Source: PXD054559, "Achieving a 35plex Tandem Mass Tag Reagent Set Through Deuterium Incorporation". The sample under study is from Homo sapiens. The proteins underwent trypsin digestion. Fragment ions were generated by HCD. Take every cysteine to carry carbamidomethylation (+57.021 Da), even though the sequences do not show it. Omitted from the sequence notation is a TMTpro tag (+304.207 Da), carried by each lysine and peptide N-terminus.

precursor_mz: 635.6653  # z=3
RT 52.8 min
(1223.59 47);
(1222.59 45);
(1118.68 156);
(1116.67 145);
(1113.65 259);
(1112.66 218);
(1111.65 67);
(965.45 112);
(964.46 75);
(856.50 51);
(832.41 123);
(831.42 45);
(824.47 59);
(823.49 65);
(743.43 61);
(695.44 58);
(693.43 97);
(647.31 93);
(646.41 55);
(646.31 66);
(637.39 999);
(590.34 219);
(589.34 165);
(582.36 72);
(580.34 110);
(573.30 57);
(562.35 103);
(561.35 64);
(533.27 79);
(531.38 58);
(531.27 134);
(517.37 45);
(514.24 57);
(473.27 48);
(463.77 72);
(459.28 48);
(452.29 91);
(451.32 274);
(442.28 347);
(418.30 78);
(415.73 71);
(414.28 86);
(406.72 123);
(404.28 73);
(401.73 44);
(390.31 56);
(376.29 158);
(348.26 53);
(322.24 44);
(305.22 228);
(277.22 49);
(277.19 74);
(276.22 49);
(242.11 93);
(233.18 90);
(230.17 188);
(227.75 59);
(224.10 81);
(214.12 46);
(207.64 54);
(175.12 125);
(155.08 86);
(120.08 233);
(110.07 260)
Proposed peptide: HFPGSLMSVNPGMAR (prob. 0.99)
Molecular formula: C77[13C]7H134N22[15N]2O22S2
Mass error: +1.0 ppm
Matched intensity: 29%
Cleavages seen: 7 of 14
Measured neutral mass: 1903.974 Da
Residues the ladder does not order: P3-G4, L6-M7, S8-N10, P11-A14
Matched peaks: 110.07 imm. H, 120.08 imm. F, 175.12 y1, 224.10 int(PGS-H2O), 242.11 int(PGS), 305.22 tag ion, 406.72 b5-H2O++, 414.28 a1, 415.73 b5++, 442.28 b1, 514.24 y5-NH3, 531.27 y5, 561.35 a2, 589.34 b2, 743.43 b4, 831.42 y8